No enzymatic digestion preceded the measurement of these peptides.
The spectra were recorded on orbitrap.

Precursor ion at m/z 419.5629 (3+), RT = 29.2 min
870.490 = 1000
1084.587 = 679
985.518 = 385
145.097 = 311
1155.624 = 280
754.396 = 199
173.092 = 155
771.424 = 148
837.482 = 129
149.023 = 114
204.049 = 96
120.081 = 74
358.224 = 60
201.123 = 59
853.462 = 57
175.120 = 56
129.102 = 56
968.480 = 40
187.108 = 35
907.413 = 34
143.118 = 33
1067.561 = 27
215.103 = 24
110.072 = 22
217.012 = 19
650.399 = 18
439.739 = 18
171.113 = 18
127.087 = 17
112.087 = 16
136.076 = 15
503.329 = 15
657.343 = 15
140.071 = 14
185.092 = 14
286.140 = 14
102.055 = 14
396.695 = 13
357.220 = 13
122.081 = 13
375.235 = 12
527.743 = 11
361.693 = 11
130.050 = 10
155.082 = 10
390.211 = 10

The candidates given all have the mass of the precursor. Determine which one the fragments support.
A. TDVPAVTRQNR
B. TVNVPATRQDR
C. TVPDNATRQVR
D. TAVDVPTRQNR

Choice D (TAVDVPTRQNR).

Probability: 0.99
Assignments: 112.09 [R-17 immonium], 143.12 [internal AV-28], 145.10 [a2], 155.08 [b2-18], 171.11 [internal AV], 173.09 [b2], 175.12 [y1], 187.11 [internal VD-28], 215.10 [internal VD], 286.14 [internal AVD], 657.34 [y5-17], 754.40 [y6-17], 771.42 [y6], 853.46 [y7-17], 870.49 [y7], 985.52 [y8], 1067.56 [y9-17], 1084.59 [y9], 1155.62 [y10]